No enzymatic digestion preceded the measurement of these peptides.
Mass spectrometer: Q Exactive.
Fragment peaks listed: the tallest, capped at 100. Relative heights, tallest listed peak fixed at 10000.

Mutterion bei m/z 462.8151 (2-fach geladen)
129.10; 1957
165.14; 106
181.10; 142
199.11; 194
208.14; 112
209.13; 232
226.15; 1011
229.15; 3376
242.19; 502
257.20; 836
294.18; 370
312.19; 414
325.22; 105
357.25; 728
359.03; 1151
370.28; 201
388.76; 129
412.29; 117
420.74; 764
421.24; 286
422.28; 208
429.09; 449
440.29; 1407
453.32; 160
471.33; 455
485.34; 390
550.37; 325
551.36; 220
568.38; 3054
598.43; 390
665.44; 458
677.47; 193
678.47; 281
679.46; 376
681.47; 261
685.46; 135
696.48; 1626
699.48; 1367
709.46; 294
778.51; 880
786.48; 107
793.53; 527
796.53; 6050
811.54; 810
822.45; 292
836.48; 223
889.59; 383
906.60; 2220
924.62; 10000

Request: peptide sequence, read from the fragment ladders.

Given a precursor m/z of 462.8151 and a charge of 2+, the neutral mass equals 923.616 Da.

In the y series, reading runs from the C-terminus and begins at water plus a proton (19.018):
y2 229.15: +210.13 = a gap that may be L/I + P (this step gives no order)
y3 357.25: +128.10 = K
y4 485.34: +128.09 = K
y5 598.43: +113.09 = L/I
y6 699.48: +101.05 = T
y7 796.53: +97.05 = P
From the final y ion to the full peptide (MH+): 128.09 = K

b ladder (N-terminus first), start = proton (1.007):
b2 226.15: +225.14 = a gap that may be K + P (this step gives no order)
b4 440.29: +214.14 = a gap that may be L/I + T (this step gives no order)
b5 568.38: +128.09 = K
b6 696.48: +128.10 = K
b7 793.53: +97.05 = P
Step from the last b ion to MH+ less water: 113.08 = L/I

The matched peptide is KPTIKKPL, calculated mass 923.617 Da. The steps do not tell L from I, so the letters chosen there are not shown by the ladders.

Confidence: 0.99
Peak labels:
ion	m/z
int PT-H2O	181.10
int PT	199.11
b2-H2O	208.14
b2-NH3	209.13
b2	226.15
y2	229.15
int IK	242.19
int KK	257.20
int PTI-H2O	294.18
int PTI	312.19
y3	357.25
int IKK	370.28
b7-NH3++	388.76
a4	412.29
b4-H2O	422.28
b4	440.29
int TIKK	471.33
y4	485.34
b5-H2O	550.37
b5	568.38
y5	598.43
int PTIKKP	665.44
b6-H2O	678.47
y6-H2O	681.47
b6	696.48
y6	699.48
y7-H2O	778.51
b7	793.53
y7	796.53
prec	924.62